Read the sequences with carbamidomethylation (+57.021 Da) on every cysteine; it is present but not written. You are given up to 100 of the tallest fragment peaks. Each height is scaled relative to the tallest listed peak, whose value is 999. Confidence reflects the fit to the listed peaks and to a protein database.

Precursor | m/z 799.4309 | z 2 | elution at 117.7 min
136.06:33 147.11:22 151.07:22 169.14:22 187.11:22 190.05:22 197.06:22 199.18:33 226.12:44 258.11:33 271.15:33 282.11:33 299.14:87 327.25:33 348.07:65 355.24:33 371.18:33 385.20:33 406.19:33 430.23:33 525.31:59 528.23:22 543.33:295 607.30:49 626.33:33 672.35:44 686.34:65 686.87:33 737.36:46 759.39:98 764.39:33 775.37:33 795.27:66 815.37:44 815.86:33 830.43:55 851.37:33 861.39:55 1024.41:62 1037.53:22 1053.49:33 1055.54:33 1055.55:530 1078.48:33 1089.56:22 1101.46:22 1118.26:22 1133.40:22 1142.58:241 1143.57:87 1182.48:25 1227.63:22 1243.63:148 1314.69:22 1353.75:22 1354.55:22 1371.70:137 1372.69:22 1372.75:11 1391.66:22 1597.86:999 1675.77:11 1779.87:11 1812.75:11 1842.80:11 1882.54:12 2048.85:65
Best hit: LIGATSPQASEPGTIR
Certainty: 90%
Could also be: -
Mods: none
Molecular formula: C68H116N20O24
Theoretical neutral mass: 1596.8471 Da
Error: +0.1 ppm
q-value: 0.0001
Labelled peaks:
- y5, 543.33
- y7, 759.39
- y8, 830.43
- y10, 1055.55
- y11, 1142.58
- y12, 1243.63
- y14, 1371.70
- y14++, 686.34
- b4, 355.24
- b11, 1055.54
- y5-H2O, 525.31
- b11-H2O, 1037.53
- a2, 199.18
- precursor, 1597.86

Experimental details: The study looks for phosphoproteins that act downstream of SnRK2 protein kinases in abscisic acid (ABA) signalling in the moss Physcomitrella patens. Phosphoproteomes of a SnRK2 quadruple knockout mutant were measured by label-free LC-MS/MS, presumably alongside wild type. Digested with trypsin. Mass spectrometer: TripleTOF 5600.